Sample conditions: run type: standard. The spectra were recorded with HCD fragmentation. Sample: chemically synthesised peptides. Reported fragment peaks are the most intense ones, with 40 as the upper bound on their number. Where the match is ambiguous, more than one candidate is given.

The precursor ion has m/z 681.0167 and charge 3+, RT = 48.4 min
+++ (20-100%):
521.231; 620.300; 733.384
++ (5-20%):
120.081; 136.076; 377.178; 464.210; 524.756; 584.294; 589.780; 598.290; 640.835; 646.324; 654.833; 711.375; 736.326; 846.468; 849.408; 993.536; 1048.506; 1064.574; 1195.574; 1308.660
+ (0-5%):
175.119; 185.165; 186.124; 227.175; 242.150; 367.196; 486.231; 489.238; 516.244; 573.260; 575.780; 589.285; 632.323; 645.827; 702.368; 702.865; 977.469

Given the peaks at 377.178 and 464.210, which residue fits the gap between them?
Spacing 87.032 -> serine (S), residue mass 87.032.

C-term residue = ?
R = arginine.

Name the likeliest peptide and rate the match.
GKDNASYLQAFILVGSSDR
Estimated probability: 99%

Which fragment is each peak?
120.081 imm F; 136.076 imm Y; 175.119 y1; 186.124 b2; 227.175 internal IL; 242.150 internal LQ; 367.196 y7^2+; 377.178 y3; 464.210 y4; 486.231 b5; 489.238 b9^2+; 516.244 b10-NH3^2+; 521.231 y5; 524.756 b10^2+; 573.260 b6; 589.285 b11-H2O^2+; 589.780 b11-NH3^2+; 598.290 b11^2+; 620.300 y6; 645.827 b12-H2O^2+; 646.324 b12-NH3^2+; 654.833 b12^2+; 702.368 b13-H2O^2+; 702.865 b13-NH3^2+; 711.375 b13^2+; 733.384 y7; 736.326 b7; 846.468 y8; 849.408 b8; 977.469 b9; 993.536 y9; 1048.506 b10; 1064.574 y10; 1195.574 b11; 1308.660 b12

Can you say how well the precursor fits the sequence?
The m/z calculates to 681.0165, so the error is +0.3 ppm.

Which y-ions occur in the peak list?
y1, y3, y4, y5, y6, y7, y8, y9 and y10.

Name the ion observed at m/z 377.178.
Assignment for m/z 377.178: y3, i.e. the last 3 residues (SDR), charge 1+.